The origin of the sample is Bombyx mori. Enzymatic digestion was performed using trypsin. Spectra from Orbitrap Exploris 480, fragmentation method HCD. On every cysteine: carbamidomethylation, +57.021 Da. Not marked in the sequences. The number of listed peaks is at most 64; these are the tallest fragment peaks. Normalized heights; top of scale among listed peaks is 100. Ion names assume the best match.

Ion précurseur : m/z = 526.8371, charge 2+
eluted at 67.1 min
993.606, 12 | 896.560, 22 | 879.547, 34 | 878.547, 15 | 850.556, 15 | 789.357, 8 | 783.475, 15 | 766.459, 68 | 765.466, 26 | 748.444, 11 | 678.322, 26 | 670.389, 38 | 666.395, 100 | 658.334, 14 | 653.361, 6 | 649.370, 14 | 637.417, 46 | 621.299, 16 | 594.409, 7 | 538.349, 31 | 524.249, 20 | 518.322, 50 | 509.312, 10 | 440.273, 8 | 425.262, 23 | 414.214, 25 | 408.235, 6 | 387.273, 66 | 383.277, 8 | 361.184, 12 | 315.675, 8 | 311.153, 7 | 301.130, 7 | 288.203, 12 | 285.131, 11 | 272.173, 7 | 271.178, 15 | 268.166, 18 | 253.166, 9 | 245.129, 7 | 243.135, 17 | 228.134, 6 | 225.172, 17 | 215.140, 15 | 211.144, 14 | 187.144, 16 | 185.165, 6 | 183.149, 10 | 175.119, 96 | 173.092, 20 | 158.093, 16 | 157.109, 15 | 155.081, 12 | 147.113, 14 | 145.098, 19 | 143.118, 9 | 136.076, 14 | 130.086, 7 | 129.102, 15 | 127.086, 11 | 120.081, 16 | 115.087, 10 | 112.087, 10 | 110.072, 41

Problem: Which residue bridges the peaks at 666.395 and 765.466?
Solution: A residue mass of 99.068, that of valine (V), matches the observed gap of 99.071.

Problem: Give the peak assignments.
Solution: y1 +R = 175.12, y2 +L = 288.20, y3 +V = 387.27, y6 +PAD = 670.39, y7 +I = 783.48, y8 +L = 896.56, b3 +RLI = 383.28, b6 +PAD = 666.40, b7 +V = 765.47, b8 +L = 878.55, y1-H2O = 157.11, y1-NH3 = 158.09, y2-NH3 = 271.18, y6-NH3 = 653.36, y8-NH3(2+) = 440.27, b2-NH3 = 253.17, b6-NH3 = 649.37, b7-NH3 = 748.44, a8 = 850.56, p-NH3(2+) = 518.32, int. IP-CO = 183.15, int. IP = 211.14, immonium R-NH3 = 112.09

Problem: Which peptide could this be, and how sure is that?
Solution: RLIPADVLR [good]
Probably co-isolated: IYHPFIQGPYGER, charge 3, m/z 526.27; its peaks: y3 = 361.18, b3 = 414.21, y4 = 524.25, y5 = 621.30, b5 = 658.33, y6 = 678.32